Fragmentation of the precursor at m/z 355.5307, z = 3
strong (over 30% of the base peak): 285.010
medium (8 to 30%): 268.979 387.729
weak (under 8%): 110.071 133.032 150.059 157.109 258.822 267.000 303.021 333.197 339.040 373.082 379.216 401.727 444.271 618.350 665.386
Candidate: RPPTRGHLM
Assignment confidence: 90%
Explained intensity: 8%
Bond coverage: 3 of 8
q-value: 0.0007
Protein match: Pleckstrin homology domain-containing family O member 1 (PLEKHO1, Q53GL0)
Species: Homo sapiens
Residues the ladder does not order: R1-G6
Assigned peaks:
401.727  b7++
110.071  Imm-H
150.059  y1
665.386  b6
333.197  b6++

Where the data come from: Biological source: Homo sapiens. Experimental condition: clinical group: metastatic ovarian cancer; extract: HLA class I immunopeptidome. No enzymatic digestion preceded the measurement of these peptides. The instrument in this experiment was Orbitrap Eclipse; ions were fragmented by HCD.